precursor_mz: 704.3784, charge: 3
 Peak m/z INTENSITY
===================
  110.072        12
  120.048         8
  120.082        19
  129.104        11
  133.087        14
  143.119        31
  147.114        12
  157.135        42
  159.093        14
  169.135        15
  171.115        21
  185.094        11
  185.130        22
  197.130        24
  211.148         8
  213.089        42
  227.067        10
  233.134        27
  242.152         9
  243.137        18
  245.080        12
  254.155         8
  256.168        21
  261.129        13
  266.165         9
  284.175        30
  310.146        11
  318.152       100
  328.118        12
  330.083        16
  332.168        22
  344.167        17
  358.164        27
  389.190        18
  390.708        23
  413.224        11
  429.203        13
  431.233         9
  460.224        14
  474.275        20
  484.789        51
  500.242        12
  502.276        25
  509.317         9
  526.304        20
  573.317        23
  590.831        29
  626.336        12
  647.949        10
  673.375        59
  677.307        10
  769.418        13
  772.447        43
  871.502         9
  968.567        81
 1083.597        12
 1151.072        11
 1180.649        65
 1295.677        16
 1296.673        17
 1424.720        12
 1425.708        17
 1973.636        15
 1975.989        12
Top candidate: GLM[Oxidation]IAAIEDPDPVVFLEHK isolated at M+1
Confidence in the match: secure, 99%
Competing matches: none
Modifications: oxidation on M3
Formula: C96H152N22O29S
Calculated monoisotopic mass: 2109.0816 Da
Intensity explained: 79%
Order taken from the database: G1-L2, P12-V13, L16-E17
Ion assignments: 318.152 [b3], 968.567 [y8], 1180.649 [y10], 673.375 [y5], 484.789 [y8 2+], 772.447 [y6], 213.089 [int. DP], 157.135 [int. IA-CO], 143.119 [a2], 284.175 [y2], 590.831 [y10 2+], 233.134 [int. LM[Oxidation]-CO], 358.164 [int. IED], 502.276 [b5], 197.130 [int. PV], 573.317 [b6], 332.168 [int. M[Oxidation]IA], 185.130 [int. IA], 171.115 [b2], 256.168 [int. IAA], 526.304 [y4], 120.082 [F immonium], 243.137 [int. IE], 1296.673 [y11 isotope], 1295.677 [y11], 169.135 [int. PV-CO], 429.203 [int. AIED], 261.129 [int. LM[Oxidation]], 328.118 [int. DPD], 110.072 [H immonium], 1424.720 [y12], 245.080 [int. ED], 1083.597 [y9], 147.114 [y1], 413.224 [b4-H2O], 129.104 [y1-H2O], 310.146 [int. PDP], 185.094 [int. DP-CO], 227.067 [int. ED-H2O], 431.233 [b4], 509.317 [b6-CH4SO], 266.165 [y2-H2O], 254.155 [b3-CH4SO]

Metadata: Protease for the digest: trypsin. The spectra come from Orbitrap Fusion, and fragmentation was by HCD.